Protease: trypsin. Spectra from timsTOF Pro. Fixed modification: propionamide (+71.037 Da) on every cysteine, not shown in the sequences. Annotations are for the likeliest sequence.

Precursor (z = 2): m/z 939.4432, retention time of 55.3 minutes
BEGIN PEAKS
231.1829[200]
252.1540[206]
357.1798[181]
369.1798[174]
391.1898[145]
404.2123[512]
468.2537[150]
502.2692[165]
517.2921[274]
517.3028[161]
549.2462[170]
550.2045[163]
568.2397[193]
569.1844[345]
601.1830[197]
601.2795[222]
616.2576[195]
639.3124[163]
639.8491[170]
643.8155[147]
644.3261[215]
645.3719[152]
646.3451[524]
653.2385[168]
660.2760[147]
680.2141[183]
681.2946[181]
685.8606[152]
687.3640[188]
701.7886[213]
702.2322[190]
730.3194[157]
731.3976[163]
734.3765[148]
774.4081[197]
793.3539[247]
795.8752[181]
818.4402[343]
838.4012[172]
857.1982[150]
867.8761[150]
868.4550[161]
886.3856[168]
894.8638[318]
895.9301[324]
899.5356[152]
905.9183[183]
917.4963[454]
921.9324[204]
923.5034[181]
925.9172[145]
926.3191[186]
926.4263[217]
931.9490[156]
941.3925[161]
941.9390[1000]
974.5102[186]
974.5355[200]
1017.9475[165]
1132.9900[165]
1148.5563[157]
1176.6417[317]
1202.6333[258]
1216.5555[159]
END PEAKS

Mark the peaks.
404.2123 y3 +EQK, 517.3028 y4 +L, 646.3451 y5 +E, 774.4081 y6 +Q, 974.5102 y8 +SI, 1148.5563 y9 +C, 639.3124 y10^2+ +E, 895.9301 y15^2+, 601.2795 b6, 730.3194 b7 +E, 838.4012 y14-H2O^2+, 468.2537 b5-H2O

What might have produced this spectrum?
SPISTDECSIQELEQK (0.99)

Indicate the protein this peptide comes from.
Leucine zipper putative tumor suppressor 1 (LZTS1, Q9Y250), residues 254 to 269.

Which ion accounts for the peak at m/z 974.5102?
m/z 974.5102 corresponds to y8, i.e. the last 8 residues (SIQELEQK), charge 1+.

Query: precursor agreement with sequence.
The m/z should be 939.4435 in theory, so the error is -0.3 ppm.